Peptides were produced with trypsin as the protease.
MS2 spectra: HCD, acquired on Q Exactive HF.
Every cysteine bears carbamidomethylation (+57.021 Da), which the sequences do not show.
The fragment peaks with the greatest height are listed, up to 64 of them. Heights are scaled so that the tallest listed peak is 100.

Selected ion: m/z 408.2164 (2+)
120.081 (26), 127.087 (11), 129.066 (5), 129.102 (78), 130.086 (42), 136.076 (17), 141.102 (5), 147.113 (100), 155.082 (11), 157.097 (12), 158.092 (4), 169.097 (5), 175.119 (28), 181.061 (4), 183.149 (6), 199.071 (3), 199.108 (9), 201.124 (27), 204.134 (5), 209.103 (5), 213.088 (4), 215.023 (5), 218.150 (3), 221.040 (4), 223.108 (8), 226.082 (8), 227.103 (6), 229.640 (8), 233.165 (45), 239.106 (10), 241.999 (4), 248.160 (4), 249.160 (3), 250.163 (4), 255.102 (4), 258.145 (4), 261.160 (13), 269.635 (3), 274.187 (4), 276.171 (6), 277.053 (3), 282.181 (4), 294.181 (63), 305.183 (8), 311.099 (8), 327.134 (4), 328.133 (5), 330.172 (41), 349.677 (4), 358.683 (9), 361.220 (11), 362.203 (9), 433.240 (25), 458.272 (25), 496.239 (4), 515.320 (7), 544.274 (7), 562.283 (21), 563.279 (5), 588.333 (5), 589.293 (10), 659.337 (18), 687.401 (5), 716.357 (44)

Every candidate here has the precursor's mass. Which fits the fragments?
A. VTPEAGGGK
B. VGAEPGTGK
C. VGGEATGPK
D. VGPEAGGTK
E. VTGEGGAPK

The answer is D.

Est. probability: 99%
Labelled peaks:
* 127.087 = int(GP-CO)
* 129.066 = int(AG)
* 129.102 = a2
* 130.086 = y1-NH3
* 147.113 = y1
* 155.082 = int(GP)
* 157.097 = b2
* 199.108 = int(PE-CO)
* 227.103 = int(PE)
* 248.160 = y2
* 305.183 = y3
* 330.172 = y7^2+
* 349.677 = y8-H2O^2+
* 358.683 = y8^2+
* 362.203 = y4
* 433.240 = y5
* 544.274 = y6-H2O
* 562.283 = y6
* 659.337 = y7
* 716.357 = y8